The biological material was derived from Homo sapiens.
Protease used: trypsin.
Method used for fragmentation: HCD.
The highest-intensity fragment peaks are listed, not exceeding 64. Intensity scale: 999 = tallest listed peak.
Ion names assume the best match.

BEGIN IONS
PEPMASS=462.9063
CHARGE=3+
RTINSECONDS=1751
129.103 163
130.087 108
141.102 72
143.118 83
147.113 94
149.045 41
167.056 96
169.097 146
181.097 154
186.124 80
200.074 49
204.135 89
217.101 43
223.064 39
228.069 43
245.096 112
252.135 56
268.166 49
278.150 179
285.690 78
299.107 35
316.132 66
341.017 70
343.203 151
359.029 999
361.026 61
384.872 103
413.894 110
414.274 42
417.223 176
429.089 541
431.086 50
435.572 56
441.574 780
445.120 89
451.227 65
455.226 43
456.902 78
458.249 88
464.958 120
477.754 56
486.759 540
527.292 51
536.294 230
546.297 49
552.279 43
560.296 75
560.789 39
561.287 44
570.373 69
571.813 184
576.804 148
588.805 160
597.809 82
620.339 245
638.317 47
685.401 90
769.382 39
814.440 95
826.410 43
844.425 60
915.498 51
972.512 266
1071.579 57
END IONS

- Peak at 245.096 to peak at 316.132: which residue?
  Gap of 71.036 observed, consistent with residue mass 71.037 for alanine (A).

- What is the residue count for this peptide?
  The peptide is 13 residues long.

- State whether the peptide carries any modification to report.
  Yes. Modification(s): oxidation on M1.

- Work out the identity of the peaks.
  147.113 [y1 +K], 204.135 [y2 +G], 414.274 [y4 +PL], 570.373 [y5 +R], 285.690 [y5 2+], 685.401 [y6 +D], 343.203 [y6 2+], 814.440 [y7 +E], 915.498 [y8 +T], 458.249 [y8 2+], 972.512 [y9 +G], 486.759 [y9 2+], 1071.579 [y10 +V], 536.294 [y10 2+], 571.813 [y11 2+ +A], 620.339 [y12 2+ +P], 413.894 [y12 3+], 245.096 [b2 +M(+15.99)P], 316.132 [b3 +A], 129.103 [y1-H2O], 130.087 [y1-NH3], 186.124 [y2-H2O], 477.754 [y9-H2O 2+], 527.292 [y10-H2O 2+], 181.097 [b2-CH4SO], 252.135 [b3-CH4SO], 638.317 [b7-CH4SO], 217.101 [a2], 441.574 [p-CH4SO 3+], 456.902 [p-H2O 3+], 268.166 [internal PAV]

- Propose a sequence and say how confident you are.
  M(+15.99)PAVGTEDRPLGK (99%)